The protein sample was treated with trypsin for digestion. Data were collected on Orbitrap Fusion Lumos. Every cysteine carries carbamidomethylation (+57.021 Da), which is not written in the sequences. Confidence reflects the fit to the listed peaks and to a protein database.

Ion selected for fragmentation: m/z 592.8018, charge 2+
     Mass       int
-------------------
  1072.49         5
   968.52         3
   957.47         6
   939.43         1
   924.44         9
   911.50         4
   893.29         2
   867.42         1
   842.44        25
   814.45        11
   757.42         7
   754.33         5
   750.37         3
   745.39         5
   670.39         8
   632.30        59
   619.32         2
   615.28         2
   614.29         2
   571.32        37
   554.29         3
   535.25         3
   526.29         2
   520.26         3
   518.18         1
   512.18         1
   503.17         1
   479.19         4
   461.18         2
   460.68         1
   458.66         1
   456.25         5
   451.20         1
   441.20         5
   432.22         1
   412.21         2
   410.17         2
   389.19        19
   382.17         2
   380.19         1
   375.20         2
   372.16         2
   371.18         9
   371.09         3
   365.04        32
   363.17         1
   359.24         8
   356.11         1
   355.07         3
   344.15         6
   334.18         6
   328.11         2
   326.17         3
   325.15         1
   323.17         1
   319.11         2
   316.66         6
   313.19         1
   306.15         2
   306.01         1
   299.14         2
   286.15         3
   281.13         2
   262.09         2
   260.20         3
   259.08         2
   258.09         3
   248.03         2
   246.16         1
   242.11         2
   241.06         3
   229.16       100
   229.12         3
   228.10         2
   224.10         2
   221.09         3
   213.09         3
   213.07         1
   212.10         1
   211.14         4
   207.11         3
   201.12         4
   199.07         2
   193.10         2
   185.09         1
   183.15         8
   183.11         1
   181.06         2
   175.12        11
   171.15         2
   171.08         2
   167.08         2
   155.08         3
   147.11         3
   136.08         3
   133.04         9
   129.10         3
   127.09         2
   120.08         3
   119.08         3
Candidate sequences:
* ESGPGSVPDLAR - 0.99
Molecular formula: C49H81N15O19; Theoretical neutral mass: 1183.5833 Da; Precursor mass error: +4.8 ppm; Explained intensity: 18%; Cleavages seen: 9 of 11; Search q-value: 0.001
Marked peaks: 175.12 y1 | 199.07 b2-H2O | 246.16 y2 | 359.24 y3 | 410.17 b5-H2O | 456.25 y9^2 | 571.32 y5 | 670.39 y6 | 757.42 y7 | 814.45 y8 | 911.50 y9 | 968.52 y10